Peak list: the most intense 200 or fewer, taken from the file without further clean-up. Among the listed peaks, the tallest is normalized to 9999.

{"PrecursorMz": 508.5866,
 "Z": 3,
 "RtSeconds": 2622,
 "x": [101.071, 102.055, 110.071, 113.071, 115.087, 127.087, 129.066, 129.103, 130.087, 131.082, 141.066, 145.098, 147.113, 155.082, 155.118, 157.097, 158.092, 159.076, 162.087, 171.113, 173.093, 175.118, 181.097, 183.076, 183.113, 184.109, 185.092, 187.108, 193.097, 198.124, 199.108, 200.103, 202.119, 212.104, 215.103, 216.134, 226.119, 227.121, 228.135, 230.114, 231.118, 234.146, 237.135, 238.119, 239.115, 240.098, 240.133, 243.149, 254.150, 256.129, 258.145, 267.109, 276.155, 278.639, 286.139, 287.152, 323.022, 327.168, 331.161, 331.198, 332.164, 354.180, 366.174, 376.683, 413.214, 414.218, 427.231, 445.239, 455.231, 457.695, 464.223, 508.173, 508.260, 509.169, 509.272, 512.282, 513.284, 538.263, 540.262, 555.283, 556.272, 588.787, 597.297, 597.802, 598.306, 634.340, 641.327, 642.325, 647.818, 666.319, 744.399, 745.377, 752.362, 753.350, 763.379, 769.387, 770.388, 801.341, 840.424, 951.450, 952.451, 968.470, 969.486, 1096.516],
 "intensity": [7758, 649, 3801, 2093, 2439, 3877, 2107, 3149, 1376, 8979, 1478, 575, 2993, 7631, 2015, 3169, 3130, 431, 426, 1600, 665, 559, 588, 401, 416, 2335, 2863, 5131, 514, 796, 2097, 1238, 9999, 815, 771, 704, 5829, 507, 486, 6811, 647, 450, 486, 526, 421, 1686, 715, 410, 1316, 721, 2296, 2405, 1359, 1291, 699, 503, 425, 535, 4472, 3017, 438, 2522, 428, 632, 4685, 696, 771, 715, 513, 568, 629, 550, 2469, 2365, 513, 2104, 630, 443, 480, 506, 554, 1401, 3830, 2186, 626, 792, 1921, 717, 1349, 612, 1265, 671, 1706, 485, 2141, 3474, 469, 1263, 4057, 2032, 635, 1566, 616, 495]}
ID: (+57.02)-TATPQQAQEVHEK
Certainty: 90%
Chemical formula: C63H102N20O24; Calculated mass: 1522.7376 Da; Precursor mass error: +0.3 ppm; Cleavages seen: 11 of 12; Organism: Homo sapiens; Observed mass: 1522.738 Da
Interpreted peaks:
m/z 101.071: Imm-Q
m/z 102.055: Imm-E
m/z 110.071: Imm-H
m/z 129.103: y1-H2O
m/z 130.087: y1-NH3
m/z 131.082: a1
m/z 145.098: internal-AT-CO
m/z 147.113: y1
m/z 155.082: internal-AT-H2O
m/z 159.076: b1
m/z 171.113: internal-TP-CO
m/z 173.093: internal-AT
m/z 181.097: internal-TP-H2O
m/z 198.124: internal-PQ-CO
m/z 199.108: internal-TP
m/z 200.103: internal-QA
m/z 202.119: a2
m/z 212.104: b2-H2O
m/z 226.119: internal-PQ
m/z 227.121: internal-PQ iso1
m/z 230.114: b2
m/z 231.118: b2 iso1
m/z 237.135: internal-VH
m/z 239.115: internal-HE-CO
m/z 258.145: y2-H2O
m/z 267.109: internal-HE
m/z 276.155: y2
m/z 327.168: internal-TPQ
m/z 331.161: b3
m/z 332.164: b3 iso1
m/z 354.180: internal-PQQ
m/z 376.683: y6-NH3²⁺
m/z 413.214: y3
m/z 414.218: y3 iso1
m/z 512.282: y4
m/z 513.284: y4 iso1
m/z 538.263: b5-H2O
m/z 540.262: y9-NH3²⁺
m/z 556.272: b5
m/z 588.787: y10-NH3²⁺
m/z 597.297: y10²⁺
m/z 597.802: y10²⁺ iso1
m/z 598.306: y10²⁺ iso2
m/z 641.327: y5
m/z 642.325: y5 iso1
m/z 647.818: y11²⁺
m/z 666.319: b6-H2O
m/z 752.362: y6-NH3
m/z 769.387: y6
m/z 770.388: y6 iso1
m/z 840.424: y7
m/z 951.450: y8-NH3
m/z 952.451: y8-NH3 iso1
m/z 968.470: y8

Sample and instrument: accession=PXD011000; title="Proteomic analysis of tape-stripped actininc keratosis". The sample is from Homo sapiens. Recorded for this sample: material: skin stratum corneum (tape strip); clinical group: actinic keratosis lesion. enzyme=trypsin. Fragmentation by HCD; spectra measured on Q Exactive.